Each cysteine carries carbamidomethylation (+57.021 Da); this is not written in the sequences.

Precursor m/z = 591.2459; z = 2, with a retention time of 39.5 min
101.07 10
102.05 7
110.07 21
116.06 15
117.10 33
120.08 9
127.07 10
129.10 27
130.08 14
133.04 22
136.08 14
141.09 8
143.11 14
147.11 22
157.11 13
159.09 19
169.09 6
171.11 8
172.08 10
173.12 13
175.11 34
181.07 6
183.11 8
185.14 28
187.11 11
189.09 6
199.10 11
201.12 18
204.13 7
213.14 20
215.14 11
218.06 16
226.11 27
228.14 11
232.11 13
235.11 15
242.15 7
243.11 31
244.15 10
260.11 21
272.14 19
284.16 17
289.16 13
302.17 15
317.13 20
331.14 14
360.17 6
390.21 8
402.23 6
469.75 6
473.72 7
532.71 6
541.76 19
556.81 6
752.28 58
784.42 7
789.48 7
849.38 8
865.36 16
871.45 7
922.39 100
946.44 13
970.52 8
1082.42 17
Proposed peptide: VCGLCGNMDR
Confidence in the match: more likely than not, 75%
Ion assignments: y6 (752.28), y7 (865.36), y8 (922.39), y9 (1082.42), b2 (260.11), b3 (317.13), y1-H2O (157.11), y2-H2O (272.14), y9-H2O++ (532.71), a2 (232.11), C(cam) immonium (133.04)

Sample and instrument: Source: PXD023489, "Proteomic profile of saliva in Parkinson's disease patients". Sample from Homo sapiens. Sample details: material: saliva. Proteins were proteolysed with trypsin. Spectrometer: Q Exactive.